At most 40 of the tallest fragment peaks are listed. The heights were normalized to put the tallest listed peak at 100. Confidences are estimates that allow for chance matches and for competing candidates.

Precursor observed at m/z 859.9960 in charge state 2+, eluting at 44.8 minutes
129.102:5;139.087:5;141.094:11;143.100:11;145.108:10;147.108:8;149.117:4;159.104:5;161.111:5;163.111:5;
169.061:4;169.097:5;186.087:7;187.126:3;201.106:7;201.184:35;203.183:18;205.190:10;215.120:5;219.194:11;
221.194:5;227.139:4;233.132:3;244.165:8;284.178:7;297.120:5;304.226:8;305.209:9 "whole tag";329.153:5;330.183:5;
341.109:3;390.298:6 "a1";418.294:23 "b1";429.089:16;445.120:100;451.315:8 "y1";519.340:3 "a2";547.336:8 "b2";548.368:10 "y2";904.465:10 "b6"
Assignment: (itraq8)-LEGQGDVPAPK(itraq8)
Estimated probability: 99%
Alternatives: nothing close
Mods: an iTRAQ 8-plex tag on the N-terminus and an iTRAQ 8-plex tag on K11 | Calculated monoisotopic mass: 1717.9824 Da | Error: -2.9 ppm | Explained intensity: 18% | Cleavages seen: 5 of 10 | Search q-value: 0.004

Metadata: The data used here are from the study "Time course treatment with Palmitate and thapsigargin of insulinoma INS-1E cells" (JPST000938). Source species: Rattus rattus. Peptides were produced with trypsin as the protease. The spectra come from LTQ Orbitrap Velos, and fragmentation was by HCD.